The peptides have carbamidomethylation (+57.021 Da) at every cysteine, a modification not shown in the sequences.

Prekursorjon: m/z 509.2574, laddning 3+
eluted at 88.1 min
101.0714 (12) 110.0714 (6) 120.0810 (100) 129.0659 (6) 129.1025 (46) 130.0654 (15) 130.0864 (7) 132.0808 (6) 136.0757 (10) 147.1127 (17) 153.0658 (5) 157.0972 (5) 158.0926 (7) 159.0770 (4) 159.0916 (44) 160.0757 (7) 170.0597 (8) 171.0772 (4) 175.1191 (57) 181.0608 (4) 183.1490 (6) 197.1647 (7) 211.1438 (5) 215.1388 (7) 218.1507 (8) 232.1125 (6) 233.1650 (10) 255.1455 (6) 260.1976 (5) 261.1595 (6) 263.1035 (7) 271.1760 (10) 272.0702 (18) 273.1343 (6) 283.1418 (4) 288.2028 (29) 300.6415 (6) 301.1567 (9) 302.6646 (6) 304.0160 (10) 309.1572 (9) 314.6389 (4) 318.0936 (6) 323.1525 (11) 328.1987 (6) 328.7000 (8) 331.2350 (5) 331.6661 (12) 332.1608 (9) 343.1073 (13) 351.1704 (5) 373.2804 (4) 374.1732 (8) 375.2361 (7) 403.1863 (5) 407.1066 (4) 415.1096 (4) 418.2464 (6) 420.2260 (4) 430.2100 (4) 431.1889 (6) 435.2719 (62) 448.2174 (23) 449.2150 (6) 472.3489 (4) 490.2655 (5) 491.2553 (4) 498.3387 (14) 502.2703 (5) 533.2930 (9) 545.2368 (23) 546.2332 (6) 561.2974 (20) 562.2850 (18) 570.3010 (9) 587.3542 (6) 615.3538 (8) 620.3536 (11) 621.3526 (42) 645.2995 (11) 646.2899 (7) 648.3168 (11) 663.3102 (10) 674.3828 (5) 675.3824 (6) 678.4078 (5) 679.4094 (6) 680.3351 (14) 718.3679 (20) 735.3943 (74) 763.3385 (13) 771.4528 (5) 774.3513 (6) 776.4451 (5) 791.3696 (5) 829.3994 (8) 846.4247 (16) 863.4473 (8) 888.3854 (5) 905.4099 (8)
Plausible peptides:
1. KGDFNTQNWFLR | 99%
Modifications: none
Elemental formula: C70H100N20O19
Error: +2.0 ppm
Matched intensity: 54%
Bond coverage: 7 of 11
Fragment annotation:
101.0714	immonium Q
120.0810	immonium F
158.0926	y1-17
159.0916	immonium W
175.1191	y1
233.1650	int. FL-28
261.1595	int. FL
263.1035	int. DF
271.1760	y2-17
283.1418	b3-18
288.2028	y2
302.6646	y4-17^2
323.1525	b6-18^2
332.1608	b6^2
418.2464	y3-17
420.2260	a4
430.2100	b4-18
431.1889	b4-17
435.2719	y3
448.2174	b4
545.2368	b5-17
621.3526	y4
645.2995	b6-18
646.2899	b6-17
663.3102	b6
718.3679	y5-17
735.3943	y5
791.3696	b7
846.4247	y6-17
863.4473	y6
888.3854	b8-17
905.4099	b8

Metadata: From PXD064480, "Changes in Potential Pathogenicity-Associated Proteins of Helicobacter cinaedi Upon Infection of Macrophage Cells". Source organism: Helicobacter cinaedi CCUG 18818 = ATCC BAA-847. Experimental condition: strain: ATCC BAA-847. The digest was prepared with trypsin. What were the spectra measured on? Q Exactive HF.